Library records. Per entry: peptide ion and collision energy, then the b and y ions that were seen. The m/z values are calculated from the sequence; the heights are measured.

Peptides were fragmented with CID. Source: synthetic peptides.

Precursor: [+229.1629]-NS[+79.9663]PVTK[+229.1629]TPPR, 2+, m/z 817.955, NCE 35
- m/z 272.1717 intensity 3 ann y2
- m/z 344.2131 intensity 8 ann b1
- m/z 369.2245 intensity 30 ann y3
- m/z 414.2687 intensity 10 ann y5^2+
- m/z 464.7925 intensity 2 ann y6^2+
- m/z 470.2722 intensity 9 ann y4
- m/z 511.2115 intensity 15 ann b2
- m/z 562.8531 intensity 14 ann y8^2+
- m/z 583.3228 intensity 2 ann b6^2+
- m/z 646.3523 intensity 7 ann y9^2+
- m/z 682.3730 intensity 6 ann b8^2+
- m/z 707.3327 intensity 6 ann b4
- m/z 730.8994 intensity 16 ann b9^2+
- m/z 808.3804 intensity 89 ann b5
- m/z 827.5300 intensity 8 ann y5
- m/z 928.5778 intensity 12 ann y6
- m/z 1027.6461 intensity 2 ann y7
- m/z 1124.6989 intensity 100 ann y8
- m/z 1165.6383 intensity 4 ann b6
- m/z 1266.6859 intensity 3 ann b7
- m/z 1291.6973 intensity 3 ann y9
- m/z 1363.7386 intensity 3 ann b8
- m/z 1460.7915 intensity 3 ann b9

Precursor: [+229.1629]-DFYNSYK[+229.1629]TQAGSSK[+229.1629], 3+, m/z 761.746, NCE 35
- m/z 345.1971 intensity 32 ann b1
- m/z 376.2757 intensity 23 ann y1
- m/z 463.3078 intensity 23 ann y2
- m/z 492.2656 intensity 14 ann b2
- m/z 550.3398 intensity 23 ann y3
- m/z 607.3613 intensity 73 ann y4
- m/z 632.8849 intensity 45 ann y8^2+
- m/z 655.3289 intensity 18 ann b3
- m/z 678.3984 intensity 55 ann y5
- m/z 688.8661 intensity 68 ann b7^2+
- m/z 714.4166 intensity 27 ann y9^2+
- m/z 739.3900 intensity 100 ann b8^2+
- m/z 769.3718 intensity 14 ann b4
- m/z 803.4193 intensity 77 ann b9^2+
- m/z 806.4570 intensity 32 ann y6
- m/z 814.9540 intensity 41 ann y11^2+
- m/z 838.9379 intensity 45 ann b10^2+
- m/z 856.4039 intensity 14 ann b5
- m/z 867.4486 intensity 23 ann b11^2+
- m/z 896.4857 intensity 64 ann y12^2+
- m/z 907.5046 intensity 45 ann y7
- m/z 910.9646 intensity 32 ann b12^2+
- m/z 954.4806 intensity 18 ann b13^2+
- m/z 970.0199 intensity 91 ann y13^2+
- m/z 1019.4672 intensity 23 ann b6

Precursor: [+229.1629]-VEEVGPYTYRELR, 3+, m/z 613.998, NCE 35
- m/z 175.1190 intensity 2 ann y1
- m/z 288.2030 intensity 32 ann y2
- m/z 329.2386 intensity 3 ann b1
- m/z 417.2456 intensity 2 ann y3
- m/z 419.2325 intensity 1 ann y6^2+
- m/z 458.2812 intensity 7 ann b2
- m/z 549.2905 intensity 3 ann y8^2+
- m/z 577.8013 intensity 4 ann y9^2+
- m/z 587.3238 intensity 21 ann b3
- m/z 627.3355 intensity 24 ann y10^2+
- m/z 686.3922 intensity 7 ann b4
- m/z 691.8568 intensity 8 ann y11^2+
- m/z 712.3746 intensity 14 ann b10^2+
- m/z 743.4137 intensity 12 ann b5
- m/z 756.3781 intensity 3 ann y12^2+
- m/z 776.8959 intensity 100 ann b11^2+
- m/z 833.4379 intensity 20 ann b12^2+